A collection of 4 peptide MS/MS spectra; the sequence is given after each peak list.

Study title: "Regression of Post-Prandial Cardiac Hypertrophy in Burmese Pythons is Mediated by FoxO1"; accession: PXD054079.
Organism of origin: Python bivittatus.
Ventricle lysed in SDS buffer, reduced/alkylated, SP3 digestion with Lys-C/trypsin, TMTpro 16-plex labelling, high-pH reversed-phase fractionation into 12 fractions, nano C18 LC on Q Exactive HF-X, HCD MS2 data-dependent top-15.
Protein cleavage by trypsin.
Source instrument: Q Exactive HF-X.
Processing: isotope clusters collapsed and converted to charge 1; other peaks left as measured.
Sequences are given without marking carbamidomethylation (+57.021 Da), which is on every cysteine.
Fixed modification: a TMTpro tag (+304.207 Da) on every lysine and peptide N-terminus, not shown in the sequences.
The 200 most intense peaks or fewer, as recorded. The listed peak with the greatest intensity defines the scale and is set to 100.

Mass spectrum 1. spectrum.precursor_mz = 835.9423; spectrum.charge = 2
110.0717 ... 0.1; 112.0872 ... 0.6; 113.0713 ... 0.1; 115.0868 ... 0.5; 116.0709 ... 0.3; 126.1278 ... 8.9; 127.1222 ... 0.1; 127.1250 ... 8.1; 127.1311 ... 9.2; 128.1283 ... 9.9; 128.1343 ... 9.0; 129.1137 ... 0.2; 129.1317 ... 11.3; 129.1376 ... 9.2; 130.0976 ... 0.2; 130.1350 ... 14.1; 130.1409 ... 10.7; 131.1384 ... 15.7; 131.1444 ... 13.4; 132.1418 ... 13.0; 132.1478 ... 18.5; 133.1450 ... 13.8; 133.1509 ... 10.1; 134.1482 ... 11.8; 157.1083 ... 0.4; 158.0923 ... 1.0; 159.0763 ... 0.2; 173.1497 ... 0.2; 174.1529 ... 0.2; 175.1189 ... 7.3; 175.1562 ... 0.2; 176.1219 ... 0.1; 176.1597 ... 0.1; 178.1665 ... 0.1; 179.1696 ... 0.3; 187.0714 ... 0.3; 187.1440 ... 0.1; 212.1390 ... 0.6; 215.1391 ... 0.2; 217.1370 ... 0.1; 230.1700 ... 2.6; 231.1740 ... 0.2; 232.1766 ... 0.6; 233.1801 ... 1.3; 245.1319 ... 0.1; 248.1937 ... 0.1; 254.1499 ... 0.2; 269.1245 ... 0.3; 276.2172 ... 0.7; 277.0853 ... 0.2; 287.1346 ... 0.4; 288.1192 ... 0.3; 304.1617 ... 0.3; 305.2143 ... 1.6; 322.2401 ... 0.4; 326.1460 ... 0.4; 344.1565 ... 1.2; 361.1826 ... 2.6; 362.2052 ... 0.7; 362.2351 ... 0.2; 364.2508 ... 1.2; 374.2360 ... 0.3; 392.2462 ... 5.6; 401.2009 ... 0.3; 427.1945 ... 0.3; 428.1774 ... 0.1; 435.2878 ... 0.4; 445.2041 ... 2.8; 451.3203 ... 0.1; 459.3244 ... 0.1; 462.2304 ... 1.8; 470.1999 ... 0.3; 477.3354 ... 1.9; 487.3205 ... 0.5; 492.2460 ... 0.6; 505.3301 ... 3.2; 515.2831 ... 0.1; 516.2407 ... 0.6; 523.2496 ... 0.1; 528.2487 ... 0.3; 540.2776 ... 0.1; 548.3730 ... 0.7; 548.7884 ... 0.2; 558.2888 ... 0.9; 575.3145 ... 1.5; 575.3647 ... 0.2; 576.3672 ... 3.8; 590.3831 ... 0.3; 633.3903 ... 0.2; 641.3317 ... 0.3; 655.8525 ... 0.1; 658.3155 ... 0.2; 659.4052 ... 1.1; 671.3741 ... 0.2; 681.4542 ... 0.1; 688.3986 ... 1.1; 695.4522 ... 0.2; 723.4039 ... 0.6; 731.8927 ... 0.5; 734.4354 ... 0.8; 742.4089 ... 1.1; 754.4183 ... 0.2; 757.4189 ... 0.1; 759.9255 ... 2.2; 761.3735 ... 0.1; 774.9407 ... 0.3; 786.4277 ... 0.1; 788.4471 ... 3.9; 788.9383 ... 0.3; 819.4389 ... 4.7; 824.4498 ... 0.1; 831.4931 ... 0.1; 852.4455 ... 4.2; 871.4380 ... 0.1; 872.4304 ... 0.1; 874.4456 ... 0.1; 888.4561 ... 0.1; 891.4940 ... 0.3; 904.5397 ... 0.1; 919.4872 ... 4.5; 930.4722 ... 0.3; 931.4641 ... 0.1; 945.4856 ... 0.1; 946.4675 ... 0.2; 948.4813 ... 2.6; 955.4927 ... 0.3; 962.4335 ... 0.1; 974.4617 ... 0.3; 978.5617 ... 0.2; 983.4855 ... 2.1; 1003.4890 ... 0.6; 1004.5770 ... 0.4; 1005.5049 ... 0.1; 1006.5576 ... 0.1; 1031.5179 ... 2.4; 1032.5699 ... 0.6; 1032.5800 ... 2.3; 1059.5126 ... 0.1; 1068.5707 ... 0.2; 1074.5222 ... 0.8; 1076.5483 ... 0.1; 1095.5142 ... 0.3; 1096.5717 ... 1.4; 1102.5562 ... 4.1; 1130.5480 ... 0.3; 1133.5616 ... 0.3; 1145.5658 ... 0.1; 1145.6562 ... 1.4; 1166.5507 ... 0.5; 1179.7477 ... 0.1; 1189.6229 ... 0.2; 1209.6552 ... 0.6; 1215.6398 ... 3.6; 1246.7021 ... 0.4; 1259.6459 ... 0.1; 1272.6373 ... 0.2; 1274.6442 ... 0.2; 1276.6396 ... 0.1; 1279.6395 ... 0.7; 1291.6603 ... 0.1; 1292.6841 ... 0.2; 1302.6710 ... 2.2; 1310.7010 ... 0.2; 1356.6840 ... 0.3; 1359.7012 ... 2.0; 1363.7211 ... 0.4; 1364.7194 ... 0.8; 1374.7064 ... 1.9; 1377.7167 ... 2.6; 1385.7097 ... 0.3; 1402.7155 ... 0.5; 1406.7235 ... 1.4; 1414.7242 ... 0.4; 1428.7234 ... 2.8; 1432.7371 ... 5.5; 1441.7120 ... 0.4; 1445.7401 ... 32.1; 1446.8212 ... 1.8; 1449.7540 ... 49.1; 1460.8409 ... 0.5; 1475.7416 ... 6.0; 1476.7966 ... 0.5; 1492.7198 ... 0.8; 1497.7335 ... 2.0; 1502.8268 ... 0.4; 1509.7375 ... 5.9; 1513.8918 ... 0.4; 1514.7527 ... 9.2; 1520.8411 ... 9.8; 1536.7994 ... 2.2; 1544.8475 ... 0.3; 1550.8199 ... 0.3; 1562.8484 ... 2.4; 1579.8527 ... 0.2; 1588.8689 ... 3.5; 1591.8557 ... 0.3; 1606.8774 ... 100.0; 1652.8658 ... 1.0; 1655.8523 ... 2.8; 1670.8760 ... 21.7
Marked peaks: 175.1189 y1 +R; 304.1617 y2 +E; 361.1826 y3 +G; 462.2304 y4 +T; 575.3145 y5 +L; 688.3986 y6 +I; 819.4389 y7 +M; 948.4813 y8 +E; 1095.5142 y9 +M[+15.9949]; 1166.5507 y10 +A; 1279.6395 y11 +L; 392.2462 b1 +S; 505.3301 b2 +L; 576.3672 b3 +A; 723.4039 b4 +M[+15.9949]; 852.4455 b5 +E; 983.4855 b6 +M; 1096.5717 b7 +I; 1209.6552 b8 +L; 1310.7010 b9 +T; 157.1083 y1-H2O; 158.0923 y1-NH3; 287.1346 y2-NH3; 344.1565 y3-NH3; 445.2041 y4-NH3; 558.2888 y5-NH3; 671.3741 y6-NH3; 930.4722 y8-H2O; 1031.5179 y9-CH4SO; 1102.5562 y10-CH4SO; 1215.6398 y11-CH4SO; 487.3205 b2-H2O; 659.4052 b4-CH4SO; 788.4471 b5-CH4SO; 919.4872 b6-CH4SO; 1032.5699 b7-CH4SO; 1145.6562 b8-CH4SO; 1246.7021 b9-CH4SO; 1292.6841 b9-H2O; 364.2508 a1; 477.3354 a2; 548.3730 a3; 824.4498 a5; 955.4927 a6; 1068.5707 a7; 1670.8760 parent; 112.0872 Imm-R-NH3; 129.1137 Imm-R; 305.2143 cleaved tag; 126.1278 reporter; 127.1222 reporter; 127.1250 reporter; 127.1311 reporter; 128.1283 reporter; 128.1343 reporter; 129.1317 reporter; 129.1376 reporter; 130.1350 reporter; 130.1409 reporter; 131.1384 reporter; 131.1444 reporter; 132.1418 reporter; 132.1478 reporter; 133.1450 reporter; 133.1509 reporter; 134.1482 reporter; 176.1219 y1 13C
Sequence: SLAM[+15.9949]EMILTGER, 90%
Protein: Enoyl-CoA hydratase, mitochondrial (ECHS1, A0A9F2Q4D5)
Location: 159-170

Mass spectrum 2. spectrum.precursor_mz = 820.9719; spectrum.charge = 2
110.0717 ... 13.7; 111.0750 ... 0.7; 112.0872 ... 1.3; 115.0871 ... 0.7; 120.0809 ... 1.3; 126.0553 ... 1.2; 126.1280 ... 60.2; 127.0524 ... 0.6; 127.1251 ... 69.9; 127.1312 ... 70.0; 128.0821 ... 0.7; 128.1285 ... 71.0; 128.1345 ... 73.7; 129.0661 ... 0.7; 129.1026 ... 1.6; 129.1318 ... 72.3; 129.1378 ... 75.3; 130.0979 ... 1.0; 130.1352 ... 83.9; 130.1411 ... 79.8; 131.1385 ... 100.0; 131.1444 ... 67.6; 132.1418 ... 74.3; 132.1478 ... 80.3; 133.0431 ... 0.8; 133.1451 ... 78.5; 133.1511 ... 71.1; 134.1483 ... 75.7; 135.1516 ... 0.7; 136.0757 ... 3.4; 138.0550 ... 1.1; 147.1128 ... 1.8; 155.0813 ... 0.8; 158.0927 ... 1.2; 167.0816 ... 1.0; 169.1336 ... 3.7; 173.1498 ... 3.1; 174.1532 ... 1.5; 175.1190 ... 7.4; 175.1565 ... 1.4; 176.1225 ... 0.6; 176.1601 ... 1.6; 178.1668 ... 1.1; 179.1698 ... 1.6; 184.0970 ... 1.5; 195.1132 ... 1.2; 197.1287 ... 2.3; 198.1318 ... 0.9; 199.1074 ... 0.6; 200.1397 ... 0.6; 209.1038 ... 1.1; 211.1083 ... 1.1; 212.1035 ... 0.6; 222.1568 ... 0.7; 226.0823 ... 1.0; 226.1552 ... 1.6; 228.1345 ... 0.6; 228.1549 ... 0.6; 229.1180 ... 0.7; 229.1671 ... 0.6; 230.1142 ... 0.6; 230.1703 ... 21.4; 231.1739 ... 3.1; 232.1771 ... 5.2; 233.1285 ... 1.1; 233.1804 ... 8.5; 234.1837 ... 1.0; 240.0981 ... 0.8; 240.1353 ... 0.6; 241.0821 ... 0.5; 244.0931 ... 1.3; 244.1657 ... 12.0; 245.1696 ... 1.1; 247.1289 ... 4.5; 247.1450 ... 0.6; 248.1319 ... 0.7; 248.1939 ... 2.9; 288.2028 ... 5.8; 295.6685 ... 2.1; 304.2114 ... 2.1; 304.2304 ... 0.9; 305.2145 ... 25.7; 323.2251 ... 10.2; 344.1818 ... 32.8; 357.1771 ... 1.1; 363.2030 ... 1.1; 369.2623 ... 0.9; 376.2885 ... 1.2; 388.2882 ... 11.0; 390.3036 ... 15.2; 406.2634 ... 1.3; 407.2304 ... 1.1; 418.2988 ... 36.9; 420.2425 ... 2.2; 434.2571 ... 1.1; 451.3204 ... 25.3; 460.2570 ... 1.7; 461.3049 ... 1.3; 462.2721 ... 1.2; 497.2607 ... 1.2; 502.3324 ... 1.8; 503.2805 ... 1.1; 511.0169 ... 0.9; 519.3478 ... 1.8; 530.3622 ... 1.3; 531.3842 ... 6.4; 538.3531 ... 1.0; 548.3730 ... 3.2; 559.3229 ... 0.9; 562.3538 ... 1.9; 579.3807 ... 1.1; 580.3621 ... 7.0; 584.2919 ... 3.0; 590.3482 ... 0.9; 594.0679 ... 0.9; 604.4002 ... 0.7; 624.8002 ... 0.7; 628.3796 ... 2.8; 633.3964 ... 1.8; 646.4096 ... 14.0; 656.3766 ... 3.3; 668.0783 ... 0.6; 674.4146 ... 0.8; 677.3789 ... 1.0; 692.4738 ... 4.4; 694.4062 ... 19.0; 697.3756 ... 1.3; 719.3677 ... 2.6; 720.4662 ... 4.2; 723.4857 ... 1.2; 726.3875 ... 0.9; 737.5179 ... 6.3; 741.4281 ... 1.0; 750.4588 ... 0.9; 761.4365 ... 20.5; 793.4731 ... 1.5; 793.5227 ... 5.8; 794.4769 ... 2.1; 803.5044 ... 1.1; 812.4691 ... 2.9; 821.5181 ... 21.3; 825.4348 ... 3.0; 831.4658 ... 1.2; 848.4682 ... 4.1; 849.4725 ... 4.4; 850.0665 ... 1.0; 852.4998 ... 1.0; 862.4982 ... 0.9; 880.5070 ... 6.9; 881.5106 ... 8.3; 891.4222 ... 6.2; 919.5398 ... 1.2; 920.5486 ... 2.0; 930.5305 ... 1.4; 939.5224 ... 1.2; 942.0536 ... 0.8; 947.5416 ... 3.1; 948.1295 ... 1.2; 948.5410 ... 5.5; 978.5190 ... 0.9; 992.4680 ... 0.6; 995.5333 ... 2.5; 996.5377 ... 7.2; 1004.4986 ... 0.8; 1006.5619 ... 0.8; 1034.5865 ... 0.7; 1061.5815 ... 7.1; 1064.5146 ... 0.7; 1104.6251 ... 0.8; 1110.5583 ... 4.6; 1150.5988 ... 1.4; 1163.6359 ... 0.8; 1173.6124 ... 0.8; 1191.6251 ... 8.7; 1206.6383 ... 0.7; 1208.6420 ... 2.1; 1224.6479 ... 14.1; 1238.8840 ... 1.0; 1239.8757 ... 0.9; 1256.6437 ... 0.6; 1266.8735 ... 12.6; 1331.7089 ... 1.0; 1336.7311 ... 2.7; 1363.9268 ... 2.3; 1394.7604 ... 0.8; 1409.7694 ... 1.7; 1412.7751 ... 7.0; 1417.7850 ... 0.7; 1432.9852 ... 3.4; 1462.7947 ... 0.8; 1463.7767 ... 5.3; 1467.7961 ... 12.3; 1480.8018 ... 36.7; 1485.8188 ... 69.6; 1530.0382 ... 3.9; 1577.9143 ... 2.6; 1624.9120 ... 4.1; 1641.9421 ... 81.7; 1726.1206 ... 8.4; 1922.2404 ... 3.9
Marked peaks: 451.3204 y1 +K; 580.3621 y2 +E; 694.4062 y3 +N; 793.4731 y4 +V; 880.5070 y5 +S; 995.5333 y6 +D; 1110.5583 y7 +D; 418.2988 b1 +I; 531.3842 b2 +L; 646.4096 b3 +D; 761.4365 b4 +D; 848.4682 b5 +S; 947.5416 b6 +V; 1061.5815 b7 +N; 562.3538 y2-H2O; 677.3789 y3-NH3; 862.4982 y5-H2O; 390.3036 a1; 919.5398 a6; 305.2145 cleaved tag; 126.1280 reporter; 127.1251 reporter; 127.1312 reporter; 128.1285 reporter; 128.1345 reporter; 129.1318 reporter; 129.1378 reporter; 130.1352 reporter; 130.1411 reporter; 131.1385 reporter; 131.1444 reporter; 132.1418 reporter; 132.1478 reporter; 133.1451 reporter; 133.1511 reporter; 134.1483 reporter; 135.1516 reporter; 849.4725 b5 13C
Sequence: ILDDSVNEK, 99%
Protein: Laminin subunit beta-1 isoform X1 (LAMB1, A0A9F2N2G9)
Location: 1688-1696

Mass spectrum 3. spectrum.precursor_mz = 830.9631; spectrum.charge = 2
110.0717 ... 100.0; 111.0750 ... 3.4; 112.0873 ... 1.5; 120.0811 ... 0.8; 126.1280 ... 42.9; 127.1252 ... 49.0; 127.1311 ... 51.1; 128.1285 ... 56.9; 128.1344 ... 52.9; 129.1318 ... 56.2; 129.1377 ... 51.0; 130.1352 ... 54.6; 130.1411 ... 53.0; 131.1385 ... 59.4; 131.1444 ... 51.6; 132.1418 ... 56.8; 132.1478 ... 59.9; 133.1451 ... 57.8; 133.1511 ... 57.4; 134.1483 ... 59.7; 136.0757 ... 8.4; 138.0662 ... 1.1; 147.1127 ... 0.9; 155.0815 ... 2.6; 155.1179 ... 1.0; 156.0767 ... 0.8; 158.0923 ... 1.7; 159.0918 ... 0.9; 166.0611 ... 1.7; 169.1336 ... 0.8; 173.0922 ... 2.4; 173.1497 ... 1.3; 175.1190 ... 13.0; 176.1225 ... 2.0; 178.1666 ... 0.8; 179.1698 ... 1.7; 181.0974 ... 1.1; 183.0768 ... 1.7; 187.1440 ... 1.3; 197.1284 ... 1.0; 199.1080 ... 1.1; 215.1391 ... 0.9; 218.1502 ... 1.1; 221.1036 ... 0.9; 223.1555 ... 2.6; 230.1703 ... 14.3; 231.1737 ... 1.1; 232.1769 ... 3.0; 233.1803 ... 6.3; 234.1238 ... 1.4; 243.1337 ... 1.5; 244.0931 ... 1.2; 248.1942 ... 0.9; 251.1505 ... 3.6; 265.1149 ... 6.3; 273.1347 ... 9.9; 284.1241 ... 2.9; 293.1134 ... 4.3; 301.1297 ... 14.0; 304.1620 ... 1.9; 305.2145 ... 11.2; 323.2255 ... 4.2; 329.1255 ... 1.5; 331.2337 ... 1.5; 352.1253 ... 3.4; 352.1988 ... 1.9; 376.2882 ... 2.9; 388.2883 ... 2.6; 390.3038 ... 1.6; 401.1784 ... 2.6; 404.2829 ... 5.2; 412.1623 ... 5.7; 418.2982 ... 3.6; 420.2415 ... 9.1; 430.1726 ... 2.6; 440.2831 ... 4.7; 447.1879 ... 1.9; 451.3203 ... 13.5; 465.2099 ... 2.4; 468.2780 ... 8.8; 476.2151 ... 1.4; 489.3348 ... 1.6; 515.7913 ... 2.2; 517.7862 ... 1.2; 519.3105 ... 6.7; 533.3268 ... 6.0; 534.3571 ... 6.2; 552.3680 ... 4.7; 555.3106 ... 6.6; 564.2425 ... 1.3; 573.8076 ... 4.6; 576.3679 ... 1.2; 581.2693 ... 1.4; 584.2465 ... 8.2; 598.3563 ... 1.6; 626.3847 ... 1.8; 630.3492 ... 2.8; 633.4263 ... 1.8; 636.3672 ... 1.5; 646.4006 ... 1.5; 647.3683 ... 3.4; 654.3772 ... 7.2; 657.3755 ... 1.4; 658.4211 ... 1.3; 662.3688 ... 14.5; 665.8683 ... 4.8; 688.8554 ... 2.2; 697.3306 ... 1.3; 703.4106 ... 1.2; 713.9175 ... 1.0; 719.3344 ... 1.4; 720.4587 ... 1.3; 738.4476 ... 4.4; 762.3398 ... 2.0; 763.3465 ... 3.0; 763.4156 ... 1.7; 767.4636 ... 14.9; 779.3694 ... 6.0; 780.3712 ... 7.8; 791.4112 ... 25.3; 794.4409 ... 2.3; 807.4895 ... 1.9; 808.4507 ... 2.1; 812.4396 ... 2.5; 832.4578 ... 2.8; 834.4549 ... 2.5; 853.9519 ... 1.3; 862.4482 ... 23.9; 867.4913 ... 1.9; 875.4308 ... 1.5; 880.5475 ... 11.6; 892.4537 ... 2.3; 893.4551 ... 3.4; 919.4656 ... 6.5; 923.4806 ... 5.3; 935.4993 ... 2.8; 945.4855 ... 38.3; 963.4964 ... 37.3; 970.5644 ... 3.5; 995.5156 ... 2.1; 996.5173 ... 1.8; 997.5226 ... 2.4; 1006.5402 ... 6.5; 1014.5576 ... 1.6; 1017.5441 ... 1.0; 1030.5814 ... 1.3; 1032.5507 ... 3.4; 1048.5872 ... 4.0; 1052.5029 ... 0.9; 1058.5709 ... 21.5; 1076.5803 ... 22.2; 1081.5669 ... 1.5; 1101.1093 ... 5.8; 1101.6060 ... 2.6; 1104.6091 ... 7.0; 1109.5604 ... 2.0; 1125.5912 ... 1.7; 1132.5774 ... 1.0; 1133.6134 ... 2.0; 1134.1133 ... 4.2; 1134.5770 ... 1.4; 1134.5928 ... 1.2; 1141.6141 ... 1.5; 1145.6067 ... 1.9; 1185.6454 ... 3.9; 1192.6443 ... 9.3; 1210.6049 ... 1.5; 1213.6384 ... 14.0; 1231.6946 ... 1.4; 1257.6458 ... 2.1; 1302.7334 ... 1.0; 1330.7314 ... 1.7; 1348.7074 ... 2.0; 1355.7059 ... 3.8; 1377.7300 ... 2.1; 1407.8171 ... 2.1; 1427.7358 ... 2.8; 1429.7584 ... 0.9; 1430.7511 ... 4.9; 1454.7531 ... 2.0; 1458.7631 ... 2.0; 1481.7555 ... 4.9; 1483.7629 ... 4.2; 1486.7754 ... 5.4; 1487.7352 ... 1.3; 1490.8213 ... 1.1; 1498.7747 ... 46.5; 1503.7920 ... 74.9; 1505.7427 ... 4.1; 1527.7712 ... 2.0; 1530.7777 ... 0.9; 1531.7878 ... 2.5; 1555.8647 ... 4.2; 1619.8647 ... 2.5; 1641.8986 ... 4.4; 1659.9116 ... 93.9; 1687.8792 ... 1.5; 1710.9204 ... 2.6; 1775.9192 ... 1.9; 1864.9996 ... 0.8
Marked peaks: 451.3203 y1 +K; 552.3680 y2 +T; 738.4476 y3 +W; 867.4913 y4 +E; 1014.5576 y5 +F; 1257.6458 y7 +DQ; 404.2829 b1 +V; 519.3105 b2 +D; 647.3683 b3 +Q; 794.4409 b4 +F; 923.4806 b5 +E; 1109.5604 b6 +W; 1210.6049 b7 +T; 534.3571 y2-H2O; 1125.5912 y6-NH3; 376.2882 a1; 1081.5669 a6; 120.0811 Imm-F; 159.0918 Imm-W; 305.2145 cleaved tag; 126.1280 reporter; 127.1252 reporter; 127.1311 reporter; 128.1285 reporter; 128.1344 reporter; 129.1318 reporter; 129.1377 reporter; 130.1352 reporter; 130.1411 reporter; 131.1385 reporter; 131.1444 reporter; 132.1418 reporter; 132.1478 reporter; 133.1451 reporter; 133.1511 reporter; 134.1483 reporter
Sequence: VDQFEWTK, 90%
Protein: Titin (TTN, A0A9F5I8Y1)
Location: 29368-29375

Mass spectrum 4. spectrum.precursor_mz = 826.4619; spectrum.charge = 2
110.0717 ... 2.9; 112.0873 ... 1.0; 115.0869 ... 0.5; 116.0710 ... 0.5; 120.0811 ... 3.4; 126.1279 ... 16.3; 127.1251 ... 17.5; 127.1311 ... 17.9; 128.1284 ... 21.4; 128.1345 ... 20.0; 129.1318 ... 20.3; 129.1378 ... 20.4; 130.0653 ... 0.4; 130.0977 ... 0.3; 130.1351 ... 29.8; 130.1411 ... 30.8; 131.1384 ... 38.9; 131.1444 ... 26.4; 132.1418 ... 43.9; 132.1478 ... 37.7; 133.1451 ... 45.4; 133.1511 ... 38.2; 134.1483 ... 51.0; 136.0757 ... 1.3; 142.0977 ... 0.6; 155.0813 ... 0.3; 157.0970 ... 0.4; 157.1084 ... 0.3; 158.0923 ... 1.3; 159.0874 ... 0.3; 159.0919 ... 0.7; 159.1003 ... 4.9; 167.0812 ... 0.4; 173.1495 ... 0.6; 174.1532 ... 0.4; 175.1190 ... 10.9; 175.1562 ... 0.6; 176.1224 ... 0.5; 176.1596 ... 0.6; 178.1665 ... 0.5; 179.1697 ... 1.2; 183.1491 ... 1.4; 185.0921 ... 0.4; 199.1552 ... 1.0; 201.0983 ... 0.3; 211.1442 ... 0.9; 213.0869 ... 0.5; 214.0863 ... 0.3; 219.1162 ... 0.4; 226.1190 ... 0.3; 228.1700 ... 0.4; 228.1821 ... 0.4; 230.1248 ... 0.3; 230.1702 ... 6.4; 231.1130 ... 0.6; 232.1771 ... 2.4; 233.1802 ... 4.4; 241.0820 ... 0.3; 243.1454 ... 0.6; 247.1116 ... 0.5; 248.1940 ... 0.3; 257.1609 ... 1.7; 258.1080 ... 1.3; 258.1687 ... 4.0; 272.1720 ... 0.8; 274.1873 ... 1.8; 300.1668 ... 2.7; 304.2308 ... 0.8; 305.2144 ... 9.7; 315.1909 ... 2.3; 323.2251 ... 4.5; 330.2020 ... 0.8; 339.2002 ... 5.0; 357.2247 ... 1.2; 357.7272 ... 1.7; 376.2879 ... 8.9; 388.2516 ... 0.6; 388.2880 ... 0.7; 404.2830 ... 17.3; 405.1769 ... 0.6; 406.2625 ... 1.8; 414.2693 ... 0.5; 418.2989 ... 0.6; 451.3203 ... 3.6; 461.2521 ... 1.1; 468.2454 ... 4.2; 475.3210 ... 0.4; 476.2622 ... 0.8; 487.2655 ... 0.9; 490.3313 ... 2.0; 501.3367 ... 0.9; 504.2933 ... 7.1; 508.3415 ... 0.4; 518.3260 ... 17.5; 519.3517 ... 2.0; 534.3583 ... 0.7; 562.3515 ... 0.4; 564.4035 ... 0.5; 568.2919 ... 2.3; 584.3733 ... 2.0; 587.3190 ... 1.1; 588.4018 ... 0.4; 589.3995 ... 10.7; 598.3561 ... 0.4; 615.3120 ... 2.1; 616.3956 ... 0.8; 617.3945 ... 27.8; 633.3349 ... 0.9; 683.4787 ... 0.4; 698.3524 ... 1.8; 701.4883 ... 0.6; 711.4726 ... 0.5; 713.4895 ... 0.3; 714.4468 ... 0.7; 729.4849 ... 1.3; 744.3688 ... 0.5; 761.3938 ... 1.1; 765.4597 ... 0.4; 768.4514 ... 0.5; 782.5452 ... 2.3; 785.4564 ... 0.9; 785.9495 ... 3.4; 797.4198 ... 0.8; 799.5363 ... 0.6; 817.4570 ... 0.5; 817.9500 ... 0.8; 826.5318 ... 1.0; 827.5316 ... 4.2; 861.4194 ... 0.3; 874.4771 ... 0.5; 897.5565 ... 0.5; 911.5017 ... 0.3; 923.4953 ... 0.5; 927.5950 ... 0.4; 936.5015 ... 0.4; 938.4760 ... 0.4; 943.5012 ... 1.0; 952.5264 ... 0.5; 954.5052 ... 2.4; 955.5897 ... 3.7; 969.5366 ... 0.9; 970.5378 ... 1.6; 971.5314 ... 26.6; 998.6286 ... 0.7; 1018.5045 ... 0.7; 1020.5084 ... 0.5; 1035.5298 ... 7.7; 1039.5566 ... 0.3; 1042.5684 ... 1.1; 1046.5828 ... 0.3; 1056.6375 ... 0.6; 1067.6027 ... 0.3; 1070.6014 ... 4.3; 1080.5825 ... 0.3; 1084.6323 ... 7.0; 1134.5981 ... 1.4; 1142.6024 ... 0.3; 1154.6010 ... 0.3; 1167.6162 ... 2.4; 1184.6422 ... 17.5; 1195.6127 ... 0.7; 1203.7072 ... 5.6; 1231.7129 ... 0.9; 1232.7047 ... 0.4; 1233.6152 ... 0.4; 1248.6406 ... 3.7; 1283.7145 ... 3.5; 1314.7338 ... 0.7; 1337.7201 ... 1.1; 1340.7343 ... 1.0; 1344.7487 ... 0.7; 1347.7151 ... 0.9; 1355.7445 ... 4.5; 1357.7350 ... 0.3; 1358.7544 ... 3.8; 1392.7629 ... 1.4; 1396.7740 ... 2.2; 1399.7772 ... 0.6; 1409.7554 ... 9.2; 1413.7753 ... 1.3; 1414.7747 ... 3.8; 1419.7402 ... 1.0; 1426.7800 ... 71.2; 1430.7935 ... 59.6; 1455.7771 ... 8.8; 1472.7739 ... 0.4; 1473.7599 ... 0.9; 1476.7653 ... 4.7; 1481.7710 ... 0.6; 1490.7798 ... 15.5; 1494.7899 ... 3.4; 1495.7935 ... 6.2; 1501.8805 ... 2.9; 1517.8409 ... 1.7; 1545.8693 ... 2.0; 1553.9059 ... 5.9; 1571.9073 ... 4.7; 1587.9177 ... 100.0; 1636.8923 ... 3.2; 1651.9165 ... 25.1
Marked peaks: 175.1190 y1 +R; 274.1873 y2 +V; 568.2919 y4 +FM[+15.9949]; 938.4760 y7 +LQE; 1035.5298 y8 +P; 1134.5981 y9 +V; 1248.6406 y10 +N; 404.2830 b1 +V; 518.3260 b2 +N; 617.3945 b3 +V; 714.4468 b4 +P; 955.5897 b6 +LQ; 1084.6323 b7 +E; 157.1084 y1-H2O; 158.0923 y1-NH3; 257.1609 y2-NH3; 357.2247 y3-CH4SO; 504.2933 y4-CH4SO; 633.3349 y5-CH4SO; 761.3938 y6-CH4SO; 874.4771 y7-CH4SO; 971.5314 y8-CH4SO; 1018.5045 y8-NH3; 1070.6014 y9-CH4SO; 1184.6422 y10-CH4SO; 1067.6027 b7-NH3; 1314.7338 b9-CH4SO; 376.2879 a1; 490.3313 a2; 589.3995 a3; 927.5950 a6; 1056.6375 a7; 817.4570 parent-H2O^2; 817.9500 parent-NH3^2; 1651.9165 parent; 339.2002 int(PLQ); 405.1769 int(QEF); 468.2454 int(PLQE); 615.3120 int(PLQEF); 112.0873 Imm-R-NH3; 120.0811 Imm-F; 305.2144 cleaved tag; 126.1279 reporter; 127.1251 reporter; 127.1311 reporter; 128.1284 reporter; 128.1345 reporter; 129.1318 reporter; 129.1378 reporter; 130.1351 reporter; 130.1411 reporter; 131.1384 reporter; 131.1444 reporter; 132.1418 reporter; 132.1478 reporter; 133.1451 reporter; 133.1511 reporter; 134.1483 reporter; 176.1224 y1 13C
Sequence: VNVPLQEFM[+15.9949]VR, 99%
Protein: Aspartyl aminopeptidase (DNPEP, A0A9F2NNV5)
Location: 395-405